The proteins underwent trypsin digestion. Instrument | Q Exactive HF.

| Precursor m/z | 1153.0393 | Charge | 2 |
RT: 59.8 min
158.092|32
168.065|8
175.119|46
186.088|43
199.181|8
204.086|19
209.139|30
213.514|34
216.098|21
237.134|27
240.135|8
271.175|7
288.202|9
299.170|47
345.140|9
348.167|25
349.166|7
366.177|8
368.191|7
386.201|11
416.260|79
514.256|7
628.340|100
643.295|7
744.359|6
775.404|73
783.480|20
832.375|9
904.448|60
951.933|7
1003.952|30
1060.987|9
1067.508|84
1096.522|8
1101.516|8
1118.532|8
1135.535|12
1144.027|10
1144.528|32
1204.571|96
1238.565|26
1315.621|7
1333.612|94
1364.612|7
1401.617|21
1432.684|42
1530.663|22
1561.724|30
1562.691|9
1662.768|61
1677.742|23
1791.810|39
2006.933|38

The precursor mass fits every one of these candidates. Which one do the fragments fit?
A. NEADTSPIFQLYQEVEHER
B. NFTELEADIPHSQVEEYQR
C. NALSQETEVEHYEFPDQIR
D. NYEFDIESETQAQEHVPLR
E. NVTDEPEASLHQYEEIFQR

C = NALSQETEVEHYEFPDQIR.

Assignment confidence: confident, 99%
Annotated peaks: 158.092 a2+; 175.119 y1+; 186.088 b2+; 216.098 internal SQ; 271.175 a3+; 288.202 y2+; 299.170 b3+; 345.140 internal SQE; 348.167 internal VEH-H2O; 366.177 internal VEH; 368.191 b4-H2O+; 386.201 b4+; 416.260 y3+; 514.256 b5+; 628.340 y5+; 643.295 b6+; 744.359 b7+; 775.404 y6+; 904.448 y7+; 951.933 y15-NH3++; 1003.952 y16++; 1067.508 y8+; 1101.516 b10+; 1144.027 parent-H2O++; 1144.528 parent-NH3++; 1204.571 y9+; 1238.565 b11+; 1315.621 y10-H2O+; 1333.612 y10+; 1401.617 b12+; 1432.684 y11+; 1530.663 b13+; 1561.724 y12+; 1662.768 y13+; 1677.742 b14+; 1791.810 y14+; 2006.933 y16+